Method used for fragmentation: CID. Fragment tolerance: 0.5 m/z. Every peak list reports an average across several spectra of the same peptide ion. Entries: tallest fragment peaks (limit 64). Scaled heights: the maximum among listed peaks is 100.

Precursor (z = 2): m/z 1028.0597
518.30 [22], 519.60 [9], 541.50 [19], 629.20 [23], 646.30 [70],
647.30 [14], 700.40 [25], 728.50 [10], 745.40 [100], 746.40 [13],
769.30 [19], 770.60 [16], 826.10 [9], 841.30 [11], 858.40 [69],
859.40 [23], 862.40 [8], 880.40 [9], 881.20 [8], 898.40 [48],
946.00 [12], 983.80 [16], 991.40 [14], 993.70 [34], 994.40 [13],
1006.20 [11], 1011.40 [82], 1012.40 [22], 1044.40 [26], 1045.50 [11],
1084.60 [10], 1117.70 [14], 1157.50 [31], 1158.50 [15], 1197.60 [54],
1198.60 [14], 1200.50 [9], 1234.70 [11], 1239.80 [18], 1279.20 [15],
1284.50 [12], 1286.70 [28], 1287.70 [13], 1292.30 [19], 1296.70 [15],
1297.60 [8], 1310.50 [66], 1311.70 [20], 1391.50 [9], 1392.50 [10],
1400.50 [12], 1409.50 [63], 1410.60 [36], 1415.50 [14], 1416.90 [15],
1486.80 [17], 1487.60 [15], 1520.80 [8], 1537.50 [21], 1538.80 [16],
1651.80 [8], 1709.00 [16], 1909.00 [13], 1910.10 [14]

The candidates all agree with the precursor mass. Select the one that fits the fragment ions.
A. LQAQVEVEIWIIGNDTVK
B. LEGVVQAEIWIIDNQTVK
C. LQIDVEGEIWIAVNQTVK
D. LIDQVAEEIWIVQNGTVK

D, that is, LIDQVAEEIWIVQNGTVK. Matched b and y ions: 7 for A, 3 for B, 4 for C and 19 for D.

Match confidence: 99%
Peaks accounted for:
518.30: y5
646.30: y6
745.40: y7
858.40: y8
1044.40: y9
1157.50: y10
1286.70: y11
1415.50: y12
1486.80: y13
769.30: b7
898.40: b8
1011.40: b9
1197.60: b10
1310.50: b11
1409.50: b12
1651.80: b14
1909.00: b17
629.20: y6-NH3
841.30: y8-NH3
880.40: b8-H2O
994.40: b9-NH3
1392.50: b12-NH3
1520.80: b13-NH3
647.30: y6 M+1
746.40: y7 M+1
859.40: y8 M+1
1012.40: b9 M+1
1045.50: y9 M+1
1158.50: y10 M+1
1198.60: b10 M+1
1287.70: y11 M+1
1311.70: b11 M+1
1410.60: b12 M+1
1910.10: b17 M+1